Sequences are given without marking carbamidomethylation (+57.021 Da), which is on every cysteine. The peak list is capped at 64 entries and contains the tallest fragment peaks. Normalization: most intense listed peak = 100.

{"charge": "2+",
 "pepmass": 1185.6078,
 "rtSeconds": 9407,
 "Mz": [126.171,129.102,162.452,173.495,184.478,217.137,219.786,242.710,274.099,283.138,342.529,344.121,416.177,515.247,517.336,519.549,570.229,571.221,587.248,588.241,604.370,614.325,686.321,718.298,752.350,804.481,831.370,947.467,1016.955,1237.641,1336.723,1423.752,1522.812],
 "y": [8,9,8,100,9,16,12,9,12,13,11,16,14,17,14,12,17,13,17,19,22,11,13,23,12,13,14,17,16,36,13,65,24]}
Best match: MLGGNDFLVSVTNSMTVSELKK (strong)
Modifications: none | Chemical formula: C102H172N26O34S2 | Calculated mass: 2369.1971 Da | Precursor mass error: +1.7 ppm | Intensity explained: 53% | Bond coverage: 8 of 21 | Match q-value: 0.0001 | Protein: Ubiquitin-like protein ISG15 (Isg15, Q64339) | Residues: 9-30 | Species: Mus musculus
Fragment matches:
m/z 129.102: y1-H2O
m/z 217.137: a2
m/z 344.121: internal-GGND
m/z 517.336: y4
m/z 570.229: b6-H2O
m/z 571.221: b6-NH3
m/z 588.241: b6
m/z 604.370: y5
m/z 718.298: b7-NH3
m/z 804.481: y7
m/z 831.370: b8-NH3
m/z 947.467: b9
m/z 1237.641: y11
m/z 1336.723: y12
m/z 1423.752: y13
m/z 1522.812: y14

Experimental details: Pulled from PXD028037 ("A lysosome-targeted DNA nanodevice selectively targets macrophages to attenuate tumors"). Sample: Mus musculus. The peptides come from proteins digested with trypsin. Fragmentation: HCD; instrument: Orbitrap Fusion Lumos.